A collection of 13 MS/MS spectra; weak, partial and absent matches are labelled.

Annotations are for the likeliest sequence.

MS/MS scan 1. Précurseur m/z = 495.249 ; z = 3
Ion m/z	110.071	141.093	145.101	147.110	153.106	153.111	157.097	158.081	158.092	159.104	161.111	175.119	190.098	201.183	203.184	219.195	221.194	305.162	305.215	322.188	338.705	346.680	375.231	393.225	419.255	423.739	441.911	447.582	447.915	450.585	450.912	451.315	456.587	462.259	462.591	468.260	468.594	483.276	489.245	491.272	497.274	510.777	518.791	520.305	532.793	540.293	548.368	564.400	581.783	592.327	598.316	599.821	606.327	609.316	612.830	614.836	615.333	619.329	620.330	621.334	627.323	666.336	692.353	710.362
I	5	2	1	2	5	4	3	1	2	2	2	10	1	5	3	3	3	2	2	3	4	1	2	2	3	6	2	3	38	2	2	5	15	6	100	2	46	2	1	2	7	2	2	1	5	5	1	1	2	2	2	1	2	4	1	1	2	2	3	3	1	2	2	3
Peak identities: 158.092 y1-NH3, 175.119 y1, 305.162 y2-NH3, 305.215 cleaved tag, 322.188 y2, 338.705 b3(2+), 393.225 y3, 419.255 b1, 423.739 b5-H3PO4(2+), 462.591 precursor-H3PO4(3+), 489.245 precursor-H2O(3+), 497.274 b6-H3PO4(2+), 520.305 b2, 532.793 b7-H3PO4(2+), 540.293 y4, 581.783 b7(2+), 606.327 b8-H3PO4(2+), 609.316 y5-H2O, 627.323 y5, 710.362 y6-H3PO4
Proposed sequence: (itraq8)-NTRT(ph)SFAFR
Conf.: 0.85
Other candidates: (itraq8)-NTRTS(ph)FAFR 0.15
The doubt is over which residue is modified.

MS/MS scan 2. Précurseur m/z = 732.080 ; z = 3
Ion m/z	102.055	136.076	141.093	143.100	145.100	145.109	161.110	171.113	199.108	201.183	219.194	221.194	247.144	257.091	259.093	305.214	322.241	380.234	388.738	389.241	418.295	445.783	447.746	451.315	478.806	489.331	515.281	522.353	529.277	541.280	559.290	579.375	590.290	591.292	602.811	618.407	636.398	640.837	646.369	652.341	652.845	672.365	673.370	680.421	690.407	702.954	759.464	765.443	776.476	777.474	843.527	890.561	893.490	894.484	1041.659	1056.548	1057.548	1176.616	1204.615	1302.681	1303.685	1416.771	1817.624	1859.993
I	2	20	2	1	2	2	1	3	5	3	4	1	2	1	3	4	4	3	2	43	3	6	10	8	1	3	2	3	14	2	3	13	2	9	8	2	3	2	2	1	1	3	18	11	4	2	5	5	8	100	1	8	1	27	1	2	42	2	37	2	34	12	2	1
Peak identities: -
Proposed sequence: none found

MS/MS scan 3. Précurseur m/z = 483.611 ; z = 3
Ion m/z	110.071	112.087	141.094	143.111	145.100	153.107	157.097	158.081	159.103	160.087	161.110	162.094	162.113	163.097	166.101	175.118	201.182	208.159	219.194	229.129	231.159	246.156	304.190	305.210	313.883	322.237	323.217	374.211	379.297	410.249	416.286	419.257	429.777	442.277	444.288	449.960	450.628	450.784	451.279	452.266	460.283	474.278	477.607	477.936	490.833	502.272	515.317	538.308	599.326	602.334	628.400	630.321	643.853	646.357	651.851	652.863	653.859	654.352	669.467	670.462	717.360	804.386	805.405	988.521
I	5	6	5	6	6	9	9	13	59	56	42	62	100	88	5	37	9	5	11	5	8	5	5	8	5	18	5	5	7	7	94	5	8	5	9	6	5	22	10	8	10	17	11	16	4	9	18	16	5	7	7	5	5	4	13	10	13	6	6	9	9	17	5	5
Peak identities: 112.087 imm(R-NH3), 175.118 y1, 229.129 y2-NH3, 231.159 b1(2+), 246.156 y2, 305.210 cleaved tag, 323.217 b3(2+), 374.211 y3, 410.249 b5(2+), 474.278 b6(2+), 477.607 precursor-H2O(3+), 477.936 precursor-NH3(3+), 502.272 y4, 515.317 b2-NH3, 538.308 b7(2+), 602.334 b8(2+), 628.400 b3-NH3, 630.321 y5, 717.360 y6, 804.386 y7, 988.521 y9
Proposed sequence: (itraq8)-RALSSQQQAR
Conf.: 0.99

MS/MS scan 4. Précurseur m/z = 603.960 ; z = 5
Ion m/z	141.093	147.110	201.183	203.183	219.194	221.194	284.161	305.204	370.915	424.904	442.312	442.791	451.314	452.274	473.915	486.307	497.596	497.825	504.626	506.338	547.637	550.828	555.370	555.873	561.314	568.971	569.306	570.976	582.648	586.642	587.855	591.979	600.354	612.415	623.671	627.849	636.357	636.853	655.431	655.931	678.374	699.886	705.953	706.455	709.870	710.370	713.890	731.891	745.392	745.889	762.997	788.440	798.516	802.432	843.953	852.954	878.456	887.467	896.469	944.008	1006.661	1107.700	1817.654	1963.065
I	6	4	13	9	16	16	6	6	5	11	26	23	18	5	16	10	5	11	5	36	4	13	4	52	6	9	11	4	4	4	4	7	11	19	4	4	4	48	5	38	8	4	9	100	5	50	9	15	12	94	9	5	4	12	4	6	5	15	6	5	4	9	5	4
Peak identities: 370.915 y4(3+), 442.312 y2(2+), 442.791 b2(2+), 451.314 y1, 452.274 b1, 486.307 b3(2+), 497.825 y3-NH3(2+), 506.338 y3(2+), 550.828 b4(2+), 555.873 y4(2+), 600.354 precursor-NH3(5+), 612.415 y5(2+), 627.849 b6-H2O(2+), 636.853 b6(2+), 655.931 y6(2+), 706.455 y7(2+), 710.370 b7(2+), 745.889 b8(2+), 762.997 y8(2+), 798.516 y9(2+), 802.432 b9(2+), 843.953 b10-H2O(2+), 852.954 b10(2+), 887.467 b11-H2O(2+), 896.469 b11(2+), 944.008 b12-H2O(2+)
Proposed sequence: (itraq8)-FK(itraq8)SEGDM(ox)ALTSLVQK(itraq8)K(itraq8) picked at isotope +1
Conf.: 0.99

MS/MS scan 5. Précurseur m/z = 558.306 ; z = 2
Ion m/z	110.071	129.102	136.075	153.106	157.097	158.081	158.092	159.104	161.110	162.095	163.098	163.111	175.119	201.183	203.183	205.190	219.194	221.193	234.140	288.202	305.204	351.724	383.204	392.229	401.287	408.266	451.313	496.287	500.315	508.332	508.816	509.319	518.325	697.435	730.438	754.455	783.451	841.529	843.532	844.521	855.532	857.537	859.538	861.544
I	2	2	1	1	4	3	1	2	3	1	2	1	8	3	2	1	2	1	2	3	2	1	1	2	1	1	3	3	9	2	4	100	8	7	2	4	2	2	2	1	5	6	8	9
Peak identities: 129.102 internal GV-CO, 157.097 internal GV, 158.092 y1-NH3, 175.119 y1, 288.202 y2, 392.229 b1, 401.287 y3, 509.319 precursor-H3PO4(2+), 730.438 b5-H3PO4, 843.532 b6-H3PO4
Proposed sequence: (itraq8)-SS(ph)GVLLR
Conf.: 0.65
Other candidates: (itraq8)-S(ph)SGVLLR 0.35
The doubt is over which residue is modified.

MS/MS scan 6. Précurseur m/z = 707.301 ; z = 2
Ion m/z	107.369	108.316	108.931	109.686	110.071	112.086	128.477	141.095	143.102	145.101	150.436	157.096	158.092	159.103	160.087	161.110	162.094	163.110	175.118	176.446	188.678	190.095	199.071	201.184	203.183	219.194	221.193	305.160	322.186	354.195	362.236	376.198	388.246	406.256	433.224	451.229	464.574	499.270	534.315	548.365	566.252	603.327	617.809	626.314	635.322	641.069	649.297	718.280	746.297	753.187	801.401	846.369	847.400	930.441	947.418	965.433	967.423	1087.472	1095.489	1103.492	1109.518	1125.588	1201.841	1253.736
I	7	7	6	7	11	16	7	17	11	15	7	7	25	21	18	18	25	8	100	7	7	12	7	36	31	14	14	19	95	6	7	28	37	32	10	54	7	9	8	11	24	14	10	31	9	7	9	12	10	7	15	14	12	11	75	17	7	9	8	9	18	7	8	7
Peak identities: 112.086 imm(R-NH3), 158.092 y1-NH3, 175.118 y1, 305.160 y2-NH3, 322.186 y2, 406.256 b1, 433.224 y3-H2O, 451.229 y3, 534.315 b2, 566.252 y4, 603.327 b3-H3PO4, 649.297 y5-CH4SO
Proposed sequence: (itraq8)-TQS(ph)M(ox)DEFR
Conf.: 0.99

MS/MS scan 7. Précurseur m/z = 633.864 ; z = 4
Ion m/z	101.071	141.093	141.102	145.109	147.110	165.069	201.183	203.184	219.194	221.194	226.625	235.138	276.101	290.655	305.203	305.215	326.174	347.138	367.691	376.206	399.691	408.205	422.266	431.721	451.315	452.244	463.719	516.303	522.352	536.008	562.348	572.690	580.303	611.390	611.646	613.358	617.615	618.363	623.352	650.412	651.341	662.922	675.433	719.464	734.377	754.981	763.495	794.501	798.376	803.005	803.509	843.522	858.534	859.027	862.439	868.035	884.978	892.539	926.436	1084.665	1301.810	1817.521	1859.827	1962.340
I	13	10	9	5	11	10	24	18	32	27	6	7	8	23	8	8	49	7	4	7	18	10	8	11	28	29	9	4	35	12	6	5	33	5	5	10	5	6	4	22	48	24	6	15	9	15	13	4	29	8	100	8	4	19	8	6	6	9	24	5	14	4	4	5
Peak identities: 101.071 imm(Q), 276.101 internal M(ox)Q, 305.215 cleaved tag, 347.138 internal QAM(ox), 451.315 y1, 452.244 b1, 516.303 b2-CH4SO, 522.352 y2, 536.008 y9(3+), 562.348 internal K(itraq8)E, 580.303 b2, 617.615 precursor-CH4SO(4+), 623.352 a3, 650.412 y3, 651.341 b3, 662.922 y6(2+), 675.433 internal IK(itraq8)E, 719.464 y7(2+), 734.377 b4-CH4SO, 754.981 y8(2+), 763.495 y4, 794.501 y9-H2O(2+), 798.376 b4, 803.509 y9(2+), 843.522 internal PAIK(itraq8)E, 858.534 y10-H2O(2+), 859.027 y10-NH3(2+), 862.439 b5-CH4SO, 884.978 b10(2+), 892.539 y5, 926.436 b5
Proposed sequence: (itraq8)-M(ox)QAM(ox)QPAIK(itraq8)ELQAK(itraq8) picked at isotope +1
Conf.: 0.99

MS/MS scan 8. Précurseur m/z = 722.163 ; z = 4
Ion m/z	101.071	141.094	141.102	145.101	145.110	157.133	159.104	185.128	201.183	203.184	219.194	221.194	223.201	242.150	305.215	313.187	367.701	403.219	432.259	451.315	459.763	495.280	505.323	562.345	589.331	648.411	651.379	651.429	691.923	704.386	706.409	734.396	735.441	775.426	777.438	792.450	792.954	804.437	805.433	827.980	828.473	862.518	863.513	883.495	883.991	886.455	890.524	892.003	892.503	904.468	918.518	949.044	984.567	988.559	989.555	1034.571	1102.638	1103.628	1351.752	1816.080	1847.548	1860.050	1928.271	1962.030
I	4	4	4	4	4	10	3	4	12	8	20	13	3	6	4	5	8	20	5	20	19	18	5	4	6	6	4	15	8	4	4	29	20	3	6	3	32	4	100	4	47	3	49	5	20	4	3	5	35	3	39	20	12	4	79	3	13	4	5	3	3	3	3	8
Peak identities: 101.071 imm(Q), 157.133 internal AI-CO, 185.128 internal AI, 242.150 internal IQ, 305.215 cleaved tag, 313.187 internal AIQ, 432.259 y5(2+), 451.315 y1, 505.323 b2, 562.345 b3, 648.411 y6(2+), 651.429 y3, 691.923 y7(2+), 706.409 a5, 734.396 b5, 735.441 y8(2+), 775.426 y17(3+), 777.438 a6, 792.954 y9(2+), 805.433 b6, 828.473 y10(2+), 863.513 y5, 883.495 y11-H2O(2+), 883.991 y11-NH3(2+), 890.524 a7, 892.503 y11(2+), 918.518 b7, 949.044 y12(2+), 984.567 y13(2+), 989.555 b8, 1102.638 b9, 1103.628 b9 iso1
Proposed sequence: (itraq8)-SLGGDAIAIQADSSK(itraq8)PDSIK(itraq8)
Conf.: 0.99

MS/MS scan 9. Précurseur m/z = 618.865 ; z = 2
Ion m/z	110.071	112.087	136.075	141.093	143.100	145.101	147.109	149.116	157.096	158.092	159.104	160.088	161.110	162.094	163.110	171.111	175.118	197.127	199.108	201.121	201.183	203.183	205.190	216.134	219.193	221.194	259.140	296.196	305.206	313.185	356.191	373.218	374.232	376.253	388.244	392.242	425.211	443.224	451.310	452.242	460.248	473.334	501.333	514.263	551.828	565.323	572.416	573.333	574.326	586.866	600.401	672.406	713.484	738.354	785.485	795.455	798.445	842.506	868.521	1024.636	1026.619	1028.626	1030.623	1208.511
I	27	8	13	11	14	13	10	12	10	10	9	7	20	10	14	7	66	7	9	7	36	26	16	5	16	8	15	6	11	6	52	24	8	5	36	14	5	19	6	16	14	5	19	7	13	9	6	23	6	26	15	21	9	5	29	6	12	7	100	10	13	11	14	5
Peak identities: 112.087 imm(R-NH3), 158.092 y1-NH3, 175.118 y1, 259.140 y2-NH3, 305.206 cleaved tag, 356.191 y3-NH3, 373.218 y3, 443.224 y4-NH3, 452.242 b1, 460.248 y4, 501.333 b2-CH4SO, 565.323 b2, 573.333 y5, 586.866 precursor-CH4SO(2+), 600.401 b3-CH4SO, 672.406 y6, 713.484 b4-CH4SO, 785.485 y7
Proposed sequence: (itraq8)-M(ox)LVLSPTR
Conf.: 0.99

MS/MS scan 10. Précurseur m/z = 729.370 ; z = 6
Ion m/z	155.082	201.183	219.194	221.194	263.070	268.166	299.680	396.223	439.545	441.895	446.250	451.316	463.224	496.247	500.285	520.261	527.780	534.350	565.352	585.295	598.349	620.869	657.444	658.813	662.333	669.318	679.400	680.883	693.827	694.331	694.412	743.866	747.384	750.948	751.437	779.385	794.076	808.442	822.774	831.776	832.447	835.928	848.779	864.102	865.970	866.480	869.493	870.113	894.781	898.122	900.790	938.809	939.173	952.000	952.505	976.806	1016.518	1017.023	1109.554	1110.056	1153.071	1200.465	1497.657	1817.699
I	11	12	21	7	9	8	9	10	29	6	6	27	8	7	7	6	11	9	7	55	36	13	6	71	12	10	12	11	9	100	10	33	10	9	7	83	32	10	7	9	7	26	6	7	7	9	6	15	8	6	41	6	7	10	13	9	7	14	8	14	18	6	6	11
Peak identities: 155.082 internal PG, 263.070 internal DM(ox), 268.166 internal LPG, 396.223 internal PGLQ, 446.250 b7(2+), 451.316 y1, 527.780 b8(2+), 565.352 y2, 585.295 b9(2+), 620.869 y5(2+), 658.813 b10(2+), 679.400 y3, 694.331 b11(2+), 694.412 y6(2+), 743.866 b12(2+), 750.948 y7(2+), 751.437 y7(2+) iso1, 779.385 b13(2+), 808.442 y4, 835.928 b14(2+), 865.970 y9(2+), 866.480 y9(2+) iso1, 900.790 y19(3+), 952.000 y11(2+), 952.505 y11(2+) iso1, 1016.518 y12(2+), 1017.023 y12(2+) iso1, 1109.554 y14(2+), 1110.056 y14(2+) iso1, 1153.071 y15(2+)
Proposed sequence: (itraq8)-GRGGTTGYDM(ox)AVALPGLQSGEEGDDDLFK(itraq8)ENNK(itraq8) picked at isotope +1
Conf.: 0.95
Other candidates: (itraq8)-GRGGTTGYDM(ox)AVALPGLQ(deam)SGEEGDDDLFK(itraq8)ENNK(itraq8) 0.05
The extra dalton could be deamidation or an isotope peak.

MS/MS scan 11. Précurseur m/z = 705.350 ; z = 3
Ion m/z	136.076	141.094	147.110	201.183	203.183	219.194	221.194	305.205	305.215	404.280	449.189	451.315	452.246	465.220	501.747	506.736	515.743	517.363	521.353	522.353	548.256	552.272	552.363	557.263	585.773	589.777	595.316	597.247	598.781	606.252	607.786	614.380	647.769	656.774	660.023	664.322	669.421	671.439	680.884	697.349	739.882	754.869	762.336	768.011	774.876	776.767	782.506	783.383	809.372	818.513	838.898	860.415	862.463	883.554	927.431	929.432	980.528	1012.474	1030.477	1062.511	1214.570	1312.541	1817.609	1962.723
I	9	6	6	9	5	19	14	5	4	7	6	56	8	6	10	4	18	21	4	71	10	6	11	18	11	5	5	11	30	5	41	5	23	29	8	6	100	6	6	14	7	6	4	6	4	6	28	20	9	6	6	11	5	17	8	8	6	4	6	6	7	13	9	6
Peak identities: -
Proposed sequence: no reliable match

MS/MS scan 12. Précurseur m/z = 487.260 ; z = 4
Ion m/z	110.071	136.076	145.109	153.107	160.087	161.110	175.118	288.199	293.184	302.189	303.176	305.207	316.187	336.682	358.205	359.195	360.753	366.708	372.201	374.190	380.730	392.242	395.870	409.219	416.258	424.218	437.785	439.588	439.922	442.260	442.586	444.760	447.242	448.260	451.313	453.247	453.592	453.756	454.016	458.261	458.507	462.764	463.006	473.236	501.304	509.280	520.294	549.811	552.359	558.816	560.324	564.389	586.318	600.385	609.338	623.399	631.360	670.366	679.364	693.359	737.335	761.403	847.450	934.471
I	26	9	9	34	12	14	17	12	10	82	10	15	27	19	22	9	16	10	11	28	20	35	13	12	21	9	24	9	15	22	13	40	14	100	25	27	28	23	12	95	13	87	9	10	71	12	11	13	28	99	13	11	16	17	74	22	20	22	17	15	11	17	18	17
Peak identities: 110.071 imm(H), 305.207 cleaved tag, 380.730 y4(2+), 392.242 b1, 444.760 y6(2+), 451.313 y1, 462.764 precursor-H3PO4(4+), 501.304 y7(2+), 549.811 y8-H2O(2+), 552.359 y2, 558.816 y8(2+), 560.324 b3-H3PO4, 609.338 y9(2+), 623.399 y3, 631.360 b4-H3PO4, 679.364 y11-H3PO4(2+), 847.450 b6-H3PO4
Proposed sequence: (itraq8)-SVS(ph)ATDLGAHATK(itraq8)
Conf.: 0.95

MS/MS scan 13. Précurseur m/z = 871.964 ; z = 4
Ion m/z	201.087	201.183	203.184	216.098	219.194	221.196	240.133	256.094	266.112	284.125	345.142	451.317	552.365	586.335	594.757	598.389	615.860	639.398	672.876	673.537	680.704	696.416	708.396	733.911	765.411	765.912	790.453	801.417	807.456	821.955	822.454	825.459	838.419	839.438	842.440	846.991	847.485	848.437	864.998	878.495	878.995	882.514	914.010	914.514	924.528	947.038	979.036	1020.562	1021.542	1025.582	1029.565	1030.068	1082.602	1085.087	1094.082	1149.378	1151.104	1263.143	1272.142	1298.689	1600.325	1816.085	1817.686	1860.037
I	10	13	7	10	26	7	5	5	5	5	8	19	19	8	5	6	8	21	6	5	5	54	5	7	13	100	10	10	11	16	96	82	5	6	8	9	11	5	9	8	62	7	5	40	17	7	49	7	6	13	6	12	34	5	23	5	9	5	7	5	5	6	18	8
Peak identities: 201.087 internal AE, 216.098 internal NT, 345.142 internal TEN, 451.317 y1, 552.365 y2, 615.860 b6(2+), 639.398 y3, 672.876 b8(2+), 696.416 y4, 708.396 b9(2+), 765.912 b10(2+), 807.456 y5-H2O, 822.454 b11(2+), 825.459 y5, 878.995 b12(2+), 914.514 b13(2+), 924.528 y6, 979.036 b14(2+), 1020.562 b15-H2O(2+), 1025.582 y7, 1029.565 b15(2+), 1030.068 b15(2+) iso1, 1082.602 y8, 1085.087 b16-H2O(2+), 1094.082 b16(2+), 1151.104 b17(2+), 1272.142 b20-NH3(2+)
Proposed sequence: (itraq8)-AK(itraq8)GM(ox)FAGGADLLAETENTGTVEGSTK(itraq8) picked at isotope +1
Conf.: 0.95

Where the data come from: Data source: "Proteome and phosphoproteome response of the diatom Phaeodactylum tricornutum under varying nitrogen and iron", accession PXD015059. Biological source: Phaeodactylum tricornutum. The diatom Phaeodactylum tricornutum was grown under varying iron levels over a diel cycle, or under short-term nitrogen changes with different nitrogen sources. The proteome and phosphoproteome were profiled with iTRAQ labelling to find phosphorylation changes tied to nutrient status. The peptides were measured on LTQ Orbitrap Velos.